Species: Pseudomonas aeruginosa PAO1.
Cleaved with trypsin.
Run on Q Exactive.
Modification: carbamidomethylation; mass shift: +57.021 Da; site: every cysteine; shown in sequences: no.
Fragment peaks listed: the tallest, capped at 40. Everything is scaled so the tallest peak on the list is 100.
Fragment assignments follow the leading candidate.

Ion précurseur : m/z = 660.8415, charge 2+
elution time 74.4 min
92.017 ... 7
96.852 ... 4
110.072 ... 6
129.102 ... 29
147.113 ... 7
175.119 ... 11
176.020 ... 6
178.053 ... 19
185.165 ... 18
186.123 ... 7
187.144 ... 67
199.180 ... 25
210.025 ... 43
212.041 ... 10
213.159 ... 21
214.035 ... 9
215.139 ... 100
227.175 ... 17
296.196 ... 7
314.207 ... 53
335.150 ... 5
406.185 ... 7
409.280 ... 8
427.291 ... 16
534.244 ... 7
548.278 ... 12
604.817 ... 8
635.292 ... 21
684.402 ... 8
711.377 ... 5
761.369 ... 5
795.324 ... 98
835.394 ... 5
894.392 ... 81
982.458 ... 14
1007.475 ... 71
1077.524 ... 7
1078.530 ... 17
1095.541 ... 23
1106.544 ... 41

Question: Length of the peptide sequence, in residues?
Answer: Its length is 11 residues.

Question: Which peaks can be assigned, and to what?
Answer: 175.119: y1; 185.165: int(LV-CO); 187.144: a2; 213.159: int(LV); 215.139: b2; 296.196: b3-H2O; 314.207: b3; 335.150: y2; 406.185: y3; 409.280: b4-H2O; 427.291: b4; 534.244: y4; 635.292: y5; 795.324: y6; 894.392: y7; 1007.475: y8; 1106.544: y9

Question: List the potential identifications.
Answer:
* TLVLVCTQACR (confidence 0.99)

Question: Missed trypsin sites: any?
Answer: No site was missed.

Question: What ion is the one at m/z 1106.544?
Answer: m/z 1106.544, ion y9, the last 9 residues (VLVCTQACR), charge 1+.